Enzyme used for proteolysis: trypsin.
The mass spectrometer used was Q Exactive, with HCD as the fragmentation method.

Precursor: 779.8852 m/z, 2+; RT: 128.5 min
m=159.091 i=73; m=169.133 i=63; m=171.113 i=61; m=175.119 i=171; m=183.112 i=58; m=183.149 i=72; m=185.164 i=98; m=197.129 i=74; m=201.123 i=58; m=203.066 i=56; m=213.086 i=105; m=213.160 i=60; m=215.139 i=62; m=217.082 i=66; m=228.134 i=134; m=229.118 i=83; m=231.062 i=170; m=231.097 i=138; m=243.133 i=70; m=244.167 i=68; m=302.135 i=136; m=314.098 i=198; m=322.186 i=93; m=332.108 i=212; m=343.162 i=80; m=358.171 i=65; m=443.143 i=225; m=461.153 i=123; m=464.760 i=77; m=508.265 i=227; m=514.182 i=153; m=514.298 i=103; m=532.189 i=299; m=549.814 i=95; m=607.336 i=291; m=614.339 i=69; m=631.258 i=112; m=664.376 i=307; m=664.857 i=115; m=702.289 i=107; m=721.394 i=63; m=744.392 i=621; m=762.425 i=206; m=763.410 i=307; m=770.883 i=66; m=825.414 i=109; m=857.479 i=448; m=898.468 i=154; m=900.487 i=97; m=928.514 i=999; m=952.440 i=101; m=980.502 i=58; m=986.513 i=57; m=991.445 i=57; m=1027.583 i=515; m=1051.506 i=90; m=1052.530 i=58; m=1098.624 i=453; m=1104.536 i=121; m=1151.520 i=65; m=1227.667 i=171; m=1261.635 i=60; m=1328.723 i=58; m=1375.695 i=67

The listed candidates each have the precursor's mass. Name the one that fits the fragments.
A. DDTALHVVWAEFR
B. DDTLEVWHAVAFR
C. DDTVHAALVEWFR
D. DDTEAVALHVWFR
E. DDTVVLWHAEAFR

D

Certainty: 99%
Explained peaks:
ion	m/z
y1	175.119
y2	322.186
y3	508.265
y4	607.336
y5	744.392
y6	857.479
y7	928.514
y7++	464.760
y8	1027.583
y8++	514.298
y9	1098.624
y9++	549.814
y10	1227.667
y10++	614.339
y11	1328.723
y11++	664.857
b2	231.062
b3	332.108
b4	461.153
b5	532.189
b6	631.258
b7	702.289
b9	952.440
b10	1051.506
b3-H2O	314.098
b4-H2O	443.143
b5-H2O	514.182
a2	203.066
prec-H2O++	770.883
AV internal	171.113
TE-H2O internal	213.086
DT internal	217.082
TE internal	231.097
TEA internal	302.135
imm. W	159.091